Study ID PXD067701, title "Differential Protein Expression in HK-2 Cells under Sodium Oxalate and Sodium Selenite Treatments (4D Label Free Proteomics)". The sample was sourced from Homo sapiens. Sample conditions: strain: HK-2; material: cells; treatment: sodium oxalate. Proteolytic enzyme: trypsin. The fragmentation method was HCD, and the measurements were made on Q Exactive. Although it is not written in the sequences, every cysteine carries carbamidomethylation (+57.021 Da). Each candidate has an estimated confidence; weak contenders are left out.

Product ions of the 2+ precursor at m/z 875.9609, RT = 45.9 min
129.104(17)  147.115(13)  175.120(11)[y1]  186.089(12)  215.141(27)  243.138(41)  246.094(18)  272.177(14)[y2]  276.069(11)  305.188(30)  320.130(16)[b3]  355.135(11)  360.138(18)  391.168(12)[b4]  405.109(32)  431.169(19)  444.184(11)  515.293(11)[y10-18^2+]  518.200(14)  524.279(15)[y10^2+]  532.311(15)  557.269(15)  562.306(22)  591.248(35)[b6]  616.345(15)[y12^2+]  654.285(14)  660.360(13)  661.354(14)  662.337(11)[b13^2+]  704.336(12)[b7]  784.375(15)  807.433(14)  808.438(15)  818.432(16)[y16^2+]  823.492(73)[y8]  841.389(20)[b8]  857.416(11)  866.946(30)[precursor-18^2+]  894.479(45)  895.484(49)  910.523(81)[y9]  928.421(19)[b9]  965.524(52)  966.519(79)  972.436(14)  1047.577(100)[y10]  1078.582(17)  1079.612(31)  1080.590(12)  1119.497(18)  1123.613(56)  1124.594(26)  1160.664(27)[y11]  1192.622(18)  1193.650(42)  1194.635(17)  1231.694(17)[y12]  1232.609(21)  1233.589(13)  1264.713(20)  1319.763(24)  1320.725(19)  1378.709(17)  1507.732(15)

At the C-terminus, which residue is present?
R, that is, arginine.

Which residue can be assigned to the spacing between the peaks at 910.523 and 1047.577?
The difference is 137.054, which corresponds to histidine (H), residue mass 137.059.

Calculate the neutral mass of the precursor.
Evaluating 2 × (m/z − 1.00728) gives 1749.907 Da.

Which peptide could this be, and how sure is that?
DGFAEAIHSPQVAGVPR
How sure: very high, 99%
Other contenders: none

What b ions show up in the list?
b3, b4, b6, b7, b8, b9 and b13.

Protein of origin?
Nucleoprotein TPR (TPR, P12270), residues 2147 to 2163.